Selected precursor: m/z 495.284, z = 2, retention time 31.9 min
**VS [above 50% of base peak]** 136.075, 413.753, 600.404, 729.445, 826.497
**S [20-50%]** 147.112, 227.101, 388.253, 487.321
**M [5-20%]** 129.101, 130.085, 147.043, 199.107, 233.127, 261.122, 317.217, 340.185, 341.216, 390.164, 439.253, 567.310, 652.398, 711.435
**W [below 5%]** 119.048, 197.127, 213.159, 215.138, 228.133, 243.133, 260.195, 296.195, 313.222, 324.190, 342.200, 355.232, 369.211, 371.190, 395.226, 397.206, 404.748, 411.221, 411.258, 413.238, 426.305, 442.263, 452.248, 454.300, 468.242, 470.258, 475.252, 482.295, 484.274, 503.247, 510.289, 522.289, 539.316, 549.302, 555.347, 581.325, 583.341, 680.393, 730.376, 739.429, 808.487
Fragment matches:
147.112,y1+
260.195,y2+
317.217,y3+
388.253,y4+
487.321,y5+
600.404,y6+
729.445,y7+
826.497,y8+
413.753,y8++
261.122,b2+
390.164,b3+
503.247,b4+
730.376,b7+
129.101,y1-H2O+
130.085,y1-NH3+
711.435,y7-H2O+
808.487,y8-H2O+
404.748,y8-H2O++
233.127,a2+
475.252,a4+
199.107,internal-PE-CO
213.159,internal-LV
215.138,internal-EL-CO
227.101,internal-PE
228.133,internal-VAG
243.133,internal-EL
324.190,internal-ELV-H2O
340.185,internal-PEL
341.216,internal-LVAG
342.200,internal-ELV
413.238,internal-ELVA
439.253,internal-PELV
510.289,internal-PELVA
567.310,internal-PELVAG
136.075,imm(Y)
First choice: YPELVAGIK (0.99)
Modifications: none | Monoisotopic mass: 988.5593 Da | Share of listed intensity explained: 90% | Bonds covered: 8 of 8 | Protein match: Adenosylhomocysteinase (ahcY, A5FJK3) | Residues: 149-157 | Species: Flavobacterium johnsoniae | Order not fixed by the main ion series: none

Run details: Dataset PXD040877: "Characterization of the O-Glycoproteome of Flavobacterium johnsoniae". This sample is of Flavobacterium johnsoniae UW101 origin. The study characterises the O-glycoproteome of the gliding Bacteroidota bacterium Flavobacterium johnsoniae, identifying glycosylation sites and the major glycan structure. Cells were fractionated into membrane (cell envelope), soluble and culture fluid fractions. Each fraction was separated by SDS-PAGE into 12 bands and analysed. Sample conditions: strain: UW101; material: soluble fraction; extract: SDS-PAGE gel bands, trypsin digest. Proteins were cut into peptides with trypsin. Acquisition was done on Orbitrap Fusion Lumos.